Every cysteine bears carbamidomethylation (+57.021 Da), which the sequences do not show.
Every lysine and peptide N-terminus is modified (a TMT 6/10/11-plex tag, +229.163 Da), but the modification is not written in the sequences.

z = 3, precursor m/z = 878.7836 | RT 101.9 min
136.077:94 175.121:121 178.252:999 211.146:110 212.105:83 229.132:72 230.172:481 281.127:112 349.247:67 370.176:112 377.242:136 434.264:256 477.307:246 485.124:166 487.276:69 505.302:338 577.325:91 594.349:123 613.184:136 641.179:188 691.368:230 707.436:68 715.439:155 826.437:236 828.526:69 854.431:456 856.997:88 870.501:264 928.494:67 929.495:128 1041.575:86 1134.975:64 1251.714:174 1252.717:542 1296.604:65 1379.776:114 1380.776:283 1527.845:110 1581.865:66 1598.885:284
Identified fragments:
| m/z | ion |
|---|---|
| 136.077 | Y immonium |
| 230.172 | whole tag |
| 487.276 | b2 |
| 577.325 | y2-NH3 |
| 594.349 | y2 |
| 691.368 | b4 |
| 707.436 | y3 |
| 826.437 | a5 |
| 854.431 | b5 |
| 870.501 | y4 |
| 1296.604 | b10 |
Proposed sequence: EQFGYPGGCAPSNAVYLW[+31.9898]K
Chance of being right: 40%
Alternative assignments: something else [60%]

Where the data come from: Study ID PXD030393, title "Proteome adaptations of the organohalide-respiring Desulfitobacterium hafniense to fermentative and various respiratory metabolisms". The sample under study is from Desulfitobacterium hafniense DCB-2. The sample: strain: DCB-2; material: cells; extract: OFF-Gel peptide fraction; fraction: 06. Enzyme: trypsin. Note that the data were acquired on Orbitrap Fusion Lumos with HCD fragmentation.